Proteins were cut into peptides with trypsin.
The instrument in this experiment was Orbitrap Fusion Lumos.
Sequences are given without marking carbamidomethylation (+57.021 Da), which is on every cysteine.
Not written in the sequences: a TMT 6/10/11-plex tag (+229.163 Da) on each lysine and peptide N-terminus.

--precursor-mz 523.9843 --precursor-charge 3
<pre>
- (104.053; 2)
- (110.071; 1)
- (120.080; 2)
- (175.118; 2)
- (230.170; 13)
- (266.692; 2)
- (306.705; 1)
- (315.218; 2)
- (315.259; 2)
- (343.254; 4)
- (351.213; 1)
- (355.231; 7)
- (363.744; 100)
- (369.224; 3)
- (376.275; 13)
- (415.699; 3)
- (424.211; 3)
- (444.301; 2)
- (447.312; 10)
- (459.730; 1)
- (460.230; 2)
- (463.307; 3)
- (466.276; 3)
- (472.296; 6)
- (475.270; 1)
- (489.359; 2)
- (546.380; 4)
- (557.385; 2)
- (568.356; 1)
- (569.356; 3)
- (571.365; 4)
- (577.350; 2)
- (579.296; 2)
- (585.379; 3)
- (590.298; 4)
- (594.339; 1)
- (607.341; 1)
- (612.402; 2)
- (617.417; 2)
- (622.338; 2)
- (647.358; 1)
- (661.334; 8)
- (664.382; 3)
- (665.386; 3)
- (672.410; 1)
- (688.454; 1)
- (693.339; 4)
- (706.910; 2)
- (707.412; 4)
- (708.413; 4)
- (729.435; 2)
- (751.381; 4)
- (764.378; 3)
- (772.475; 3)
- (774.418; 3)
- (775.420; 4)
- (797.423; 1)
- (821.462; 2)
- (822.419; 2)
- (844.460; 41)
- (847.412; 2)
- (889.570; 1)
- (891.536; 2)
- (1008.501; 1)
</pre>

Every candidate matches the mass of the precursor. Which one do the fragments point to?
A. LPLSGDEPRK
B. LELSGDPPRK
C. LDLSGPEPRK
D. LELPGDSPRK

Candidate B, LELSGDPPRK. Matched fragment ions of the b and y series: 4 for A, 10 for B, 5 for C and 6 for D.

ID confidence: 0.99
Peak annotations: 363.744 [y4(2+)] | 844.460 [b6] | 230.170 [whole tag] | 376.275 [y1] | 355.231 [y4-NH3(2+)] | 472.296 [b2] | 343.254 [b1] | 585.379 [b3] | 612.402 [y3-NH3] | 315.259 [a1] | 315.218 [y3(2+)] | 729.435 [b5] | 444.301 [a2] | 557.385 [a3] | 266.692 [y2(2+)] | 306.705 [y3-NH3(2+)] | 351.213 [internal-PPR] | 672.410 [b4]